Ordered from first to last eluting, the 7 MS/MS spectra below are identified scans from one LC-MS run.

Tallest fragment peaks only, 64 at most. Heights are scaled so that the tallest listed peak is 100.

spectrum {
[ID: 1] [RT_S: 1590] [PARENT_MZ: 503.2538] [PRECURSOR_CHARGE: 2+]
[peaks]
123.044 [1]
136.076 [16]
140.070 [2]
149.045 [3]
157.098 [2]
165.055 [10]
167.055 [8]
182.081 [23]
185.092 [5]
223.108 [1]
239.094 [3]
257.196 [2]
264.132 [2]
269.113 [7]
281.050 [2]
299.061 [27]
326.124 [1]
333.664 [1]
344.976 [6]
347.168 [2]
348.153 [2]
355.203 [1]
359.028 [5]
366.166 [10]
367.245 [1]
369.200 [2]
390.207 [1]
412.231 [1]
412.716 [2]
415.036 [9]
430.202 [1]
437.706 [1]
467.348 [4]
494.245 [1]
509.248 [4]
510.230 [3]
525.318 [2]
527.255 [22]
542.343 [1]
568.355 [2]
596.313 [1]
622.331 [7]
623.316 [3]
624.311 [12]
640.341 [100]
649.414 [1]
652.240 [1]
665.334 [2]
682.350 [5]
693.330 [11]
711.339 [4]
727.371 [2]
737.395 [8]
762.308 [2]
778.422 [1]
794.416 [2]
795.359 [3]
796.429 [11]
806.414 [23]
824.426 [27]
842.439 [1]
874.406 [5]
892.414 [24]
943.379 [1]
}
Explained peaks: 182.081 y1 +Y, 269.113 y2 +S, 366.166 y3 +P, 795.359 y7, 892.414 y8 +P, 367.245 b3 +IPR, 525.318 b5 +GT, 640.341 b6 +D, 737.395 b7 +P, 369.200 b7++, 824.426 b8 +S, 412.716 b8++, 348.153 y3-H2O, 874.406 y8-H2O, 437.706 y8-H2O++, 622.331 b6-H2O, 623.316 b6-NH3, 806.414 b8-H2O, 796.429 a8, 494.245 parent-H2O++, 157.098 internal-PS-CO, 185.092 internal-PS, 412.231 internal-PRGT, 430.202 internal-RGTD, 527.255 internal-PRGTD, 624.311 internal-PRGTDP, 136.076 imm Y
First choice: IPRGTDPSY
Estimated probability: 99%
Elemental formula: C44H68N12O15
Calculated mass: 1004.4927 Da
Taxon: Homo sapiens
Neutral mass: 1004.493 Da
Order not fixed by the main ion series: G4-T5

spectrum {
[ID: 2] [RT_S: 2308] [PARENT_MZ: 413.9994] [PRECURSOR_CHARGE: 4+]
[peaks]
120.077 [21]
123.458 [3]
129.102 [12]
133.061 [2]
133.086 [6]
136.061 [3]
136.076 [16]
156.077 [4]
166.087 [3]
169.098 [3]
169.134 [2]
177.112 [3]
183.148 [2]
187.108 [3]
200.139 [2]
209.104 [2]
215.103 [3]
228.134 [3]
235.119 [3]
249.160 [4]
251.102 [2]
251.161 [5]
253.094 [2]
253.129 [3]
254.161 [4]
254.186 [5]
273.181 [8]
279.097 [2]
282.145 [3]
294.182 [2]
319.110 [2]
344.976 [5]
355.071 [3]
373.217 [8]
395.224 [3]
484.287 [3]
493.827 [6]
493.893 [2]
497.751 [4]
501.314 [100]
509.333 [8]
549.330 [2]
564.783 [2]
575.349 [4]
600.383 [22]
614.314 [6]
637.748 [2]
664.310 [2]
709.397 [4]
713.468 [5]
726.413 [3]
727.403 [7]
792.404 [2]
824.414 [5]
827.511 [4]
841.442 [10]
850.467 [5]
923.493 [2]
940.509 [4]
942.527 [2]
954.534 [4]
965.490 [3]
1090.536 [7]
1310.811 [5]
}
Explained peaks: 501.314 y4, 251.161 y4++, 600.383 y5 +V, 713.468 y6 +I, 827.511 y7 +N, 1310.811 y11, 215.103 b2 +VD, 940.509 b8, 129.102 y1-H2O, 484.287 y4-NH3, 187.108 a2
First choice: VDQKLELNIVPRTK
Estimated probability: 90%
Elemental formula: C73H129N21O22
Calculated mass: 1651.9621 Da
Taxon: Homo sapiens
Neutral mass: 1651.968 Da
Order not fixed by the main ion series: V1-D2, K4-L7, P11-K14

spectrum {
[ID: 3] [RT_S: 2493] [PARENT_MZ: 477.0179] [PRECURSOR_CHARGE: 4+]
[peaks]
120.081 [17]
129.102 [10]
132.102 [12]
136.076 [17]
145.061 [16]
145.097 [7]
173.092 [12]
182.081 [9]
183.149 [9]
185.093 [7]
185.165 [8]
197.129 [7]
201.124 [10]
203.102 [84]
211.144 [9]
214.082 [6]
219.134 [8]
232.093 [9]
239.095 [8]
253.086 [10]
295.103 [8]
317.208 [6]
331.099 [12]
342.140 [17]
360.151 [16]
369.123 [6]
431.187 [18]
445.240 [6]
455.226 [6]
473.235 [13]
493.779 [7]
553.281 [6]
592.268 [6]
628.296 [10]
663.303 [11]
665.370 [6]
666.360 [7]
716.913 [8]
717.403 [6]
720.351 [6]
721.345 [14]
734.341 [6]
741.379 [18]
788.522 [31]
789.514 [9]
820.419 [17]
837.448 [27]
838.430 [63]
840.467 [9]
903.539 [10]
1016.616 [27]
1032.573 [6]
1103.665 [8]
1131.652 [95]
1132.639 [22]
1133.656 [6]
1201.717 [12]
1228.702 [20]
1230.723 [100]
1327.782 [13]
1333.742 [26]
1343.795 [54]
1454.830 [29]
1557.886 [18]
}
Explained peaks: 203.102 y2 +PS, 1333.742 y11, 716.913 y12++ +V, 145.061 b2 +SG, 232.093 b3 +S, 360.151 b4 +Q, 473.235 b5 +I, 185.093 y2-H2O, 214.082 b3-H2O, 342.140 b4-H2O, 455.226 b5-H2O, 445.240 a5, 136.076 imm Y
First choice: SGSQIVDIDKRKYLVPS
Estimated probability: 90%
Elemental formula: C84H141N23O27
Calculated mass: 1904.0367 Da
Taxon: Homo sapiens
Neutral mass: 1904.042 Da
Order not fixed by the main ion series: S1-G2, D7-V15, P16-S17

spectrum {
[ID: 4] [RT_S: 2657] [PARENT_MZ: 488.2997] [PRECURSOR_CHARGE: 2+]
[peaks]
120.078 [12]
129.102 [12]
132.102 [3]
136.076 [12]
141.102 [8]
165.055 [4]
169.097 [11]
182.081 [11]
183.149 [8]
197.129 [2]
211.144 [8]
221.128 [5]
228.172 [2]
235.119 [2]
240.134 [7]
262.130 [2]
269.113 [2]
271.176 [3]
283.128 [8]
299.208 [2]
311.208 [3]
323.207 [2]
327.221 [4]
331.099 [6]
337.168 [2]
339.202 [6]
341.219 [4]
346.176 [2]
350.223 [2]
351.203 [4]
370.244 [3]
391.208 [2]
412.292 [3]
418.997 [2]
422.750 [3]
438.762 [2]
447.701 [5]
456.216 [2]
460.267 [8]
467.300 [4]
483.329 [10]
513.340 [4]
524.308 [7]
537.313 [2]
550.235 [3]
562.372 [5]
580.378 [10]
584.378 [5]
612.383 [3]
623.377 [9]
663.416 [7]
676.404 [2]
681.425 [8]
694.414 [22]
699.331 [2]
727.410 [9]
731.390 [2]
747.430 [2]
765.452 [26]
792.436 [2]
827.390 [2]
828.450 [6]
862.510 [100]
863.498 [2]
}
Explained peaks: 182.081 y1 +Y, 283.128 y2 +T, 524.308 y4 +KL, 623.377 y5 +V, 694.414 y6 +A, 765.452 y7 +A, 862.510 y8 +P, 211.144 b2 +IP, 580.378 b6, 676.404 y6-H2O, 422.750 y8-H2O++, 562.372 b6-H2O, 183.149 a2, 141.102 internal-PA-CO, 169.097 internal-PA, 228.172 internal-VK, 240.134 internal-PAA, 299.208 internal-AVK, 339.202 internal-PAAV, 370.244 internal-AAVK, 412.292 internal-AVKL, 467.300 internal-PAAVK, 136.076 imm Y
First choice: IPAAVKLTY
Estimated probability: 99%
Elemental formula: C47H78N10O12
Calculated mass: 974.5801 Da
Taxon: Homo sapiens
Neutral mass: 974.585 Da
Order not fixed by the main ion series: none

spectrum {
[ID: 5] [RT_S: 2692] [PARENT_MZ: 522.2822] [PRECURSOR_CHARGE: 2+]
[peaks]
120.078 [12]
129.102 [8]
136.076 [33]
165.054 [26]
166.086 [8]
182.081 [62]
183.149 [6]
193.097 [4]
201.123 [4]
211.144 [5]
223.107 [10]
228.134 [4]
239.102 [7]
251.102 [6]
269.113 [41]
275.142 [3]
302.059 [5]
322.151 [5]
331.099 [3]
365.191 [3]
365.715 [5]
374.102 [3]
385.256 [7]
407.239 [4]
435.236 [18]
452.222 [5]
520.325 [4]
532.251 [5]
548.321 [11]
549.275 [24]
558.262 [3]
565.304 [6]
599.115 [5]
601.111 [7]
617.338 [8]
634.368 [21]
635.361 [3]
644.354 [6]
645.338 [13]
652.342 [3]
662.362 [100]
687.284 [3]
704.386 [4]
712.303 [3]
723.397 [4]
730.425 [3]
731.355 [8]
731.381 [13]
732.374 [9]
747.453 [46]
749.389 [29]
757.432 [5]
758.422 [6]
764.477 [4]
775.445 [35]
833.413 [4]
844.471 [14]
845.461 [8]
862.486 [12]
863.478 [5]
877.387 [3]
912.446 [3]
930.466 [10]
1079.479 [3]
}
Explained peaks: 182.081 y1 +Y, 269.113 y2 +S, 833.413 y7, 930.466 y8 +P, 211.144 b2 +LP, 435.236 b4 +SH, 548.321 b5 +L, 662.362 b6 +N, 775.445 b7 +I, 862.486 b8 +S, 251.102 y2-H2O, 644.354 b6-H2O, 645.338 b6-NH3, 757.432 b7-H2O, 758.422 b7-NH3, 844.471 b8-H2O, 183.149 a2, 407.239 a4, 520.325 a5, 634.368 a6, 747.453 a7, 201.123 internal-IS, 228.134 internal-LN, 322.151 internal-PSH, 365.191 internal-HLN, 452.222 internal-SHLN, 549.275 internal-PSHLN, 136.076 imm Y
First choice: LPSHLNISY
Estimated probability: 99%
Elemental formula: C48H74N12O14
Calculated mass: 1042.5447 Da
Taxon: Homo sapiens
Neutral mass: 1042.550 Da
Order not fixed by the main ion series: S3-H4

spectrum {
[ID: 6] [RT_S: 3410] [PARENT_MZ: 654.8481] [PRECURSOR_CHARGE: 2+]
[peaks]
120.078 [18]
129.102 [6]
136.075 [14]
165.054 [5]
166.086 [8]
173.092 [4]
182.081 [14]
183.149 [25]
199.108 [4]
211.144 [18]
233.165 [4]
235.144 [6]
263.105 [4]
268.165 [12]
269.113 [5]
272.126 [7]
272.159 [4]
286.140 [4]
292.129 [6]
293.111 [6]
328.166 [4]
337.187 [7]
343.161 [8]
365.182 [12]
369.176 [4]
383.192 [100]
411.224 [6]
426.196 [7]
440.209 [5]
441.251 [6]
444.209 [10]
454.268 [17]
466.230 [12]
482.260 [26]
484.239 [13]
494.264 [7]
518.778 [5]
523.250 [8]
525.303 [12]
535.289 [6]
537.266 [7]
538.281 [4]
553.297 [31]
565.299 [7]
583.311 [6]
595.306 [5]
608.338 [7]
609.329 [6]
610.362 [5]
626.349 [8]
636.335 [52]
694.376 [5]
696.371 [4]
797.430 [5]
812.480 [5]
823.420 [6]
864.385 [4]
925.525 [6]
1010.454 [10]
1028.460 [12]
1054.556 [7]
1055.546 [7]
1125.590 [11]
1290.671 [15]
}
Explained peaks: 166.086 y1 +F, 494.264 y4 +KEA, 595.306 y5 +T, 694.376 y6 +V, 823.420 y7 +E, 696.371 b6-H2O, 797.430 b7-H2O, 925.525 b8-H2O, 1054.556 b9-H2O, 1055.546 b9-NH3, 1125.590 b10-H2O, 120.078 imm F
First choice: QPFLEVTKEAF
Estimated probability: 90%
Elemental formula: C62H93N13O18
Calculated mass: 1307.6762 Da
Taxon: Homo sapiens
Neutral mass: 1307.682 Da
Order not fixed by the main ion series: Q1-L4, K8-A10

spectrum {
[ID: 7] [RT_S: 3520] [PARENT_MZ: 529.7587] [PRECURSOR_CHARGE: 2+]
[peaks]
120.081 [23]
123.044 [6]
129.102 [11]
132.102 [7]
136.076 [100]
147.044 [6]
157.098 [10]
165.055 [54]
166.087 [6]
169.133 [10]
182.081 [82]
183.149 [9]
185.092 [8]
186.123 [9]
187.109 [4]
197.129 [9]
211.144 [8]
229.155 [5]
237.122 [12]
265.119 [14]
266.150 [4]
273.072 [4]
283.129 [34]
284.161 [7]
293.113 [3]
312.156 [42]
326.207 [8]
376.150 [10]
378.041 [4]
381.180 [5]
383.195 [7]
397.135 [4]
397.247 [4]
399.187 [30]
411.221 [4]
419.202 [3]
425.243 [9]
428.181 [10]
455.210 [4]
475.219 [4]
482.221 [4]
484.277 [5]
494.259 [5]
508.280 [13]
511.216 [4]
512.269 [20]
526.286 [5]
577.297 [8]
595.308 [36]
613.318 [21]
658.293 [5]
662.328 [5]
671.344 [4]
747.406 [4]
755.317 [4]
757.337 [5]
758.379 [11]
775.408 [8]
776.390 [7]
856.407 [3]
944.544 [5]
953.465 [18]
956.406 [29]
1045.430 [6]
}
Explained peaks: 182.081 y1 +Y, 283.129 y2 +T, 185.092 b2 +SP, 284.161 b3 +V, 399.187 b4 +D, 512.269 b5 +L, 613.318 b6 +T, 265.119 y2-H2O, 428.181 y3-H2O, 757.337 y6-H2O, 856.407 y7-H2O, 953.465 y8-H2O, 266.150 b3-H2O, 381.180 b4-H2O, 494.259 b5-H2O, 595.308 b6-H2O, 758.379 b7-H2O, 157.098 a2, 484.277 a5, 169.133 internal-PV-CO, 197.129 internal-PV, 312.156 internal-PVD, 425.243 internal-PVDL, 526.286 internal-PVDLT, 136.076 imm Y
First choice: SPVDLTYTY
Estimated probability: 99%
Elemental formula: C49H71N9O17
Calculated mass: 1057.4968 Da
Taxon: Homo sapiens
Neutral mass: 1057.503 Da
Order not fixed by the main ion series: S1-P2

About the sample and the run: Sample origin: Homo sapiens. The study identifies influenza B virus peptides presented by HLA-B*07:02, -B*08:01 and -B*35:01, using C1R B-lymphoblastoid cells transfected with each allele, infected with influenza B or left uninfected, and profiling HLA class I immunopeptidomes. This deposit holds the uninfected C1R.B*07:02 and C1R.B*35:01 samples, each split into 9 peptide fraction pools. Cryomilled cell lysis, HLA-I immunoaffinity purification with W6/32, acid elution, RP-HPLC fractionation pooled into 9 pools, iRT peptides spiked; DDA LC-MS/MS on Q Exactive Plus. Sample conditions: strain: C1R.B*35:01; material: B-lymphoblastoid cells; genotype: transfected with HLA-B*35:01; treatment: uninfected; extract: HLA class I peptides immunopurified with W6/32 antibody; fraction: pool 8. Prep note: protease digestion skipped.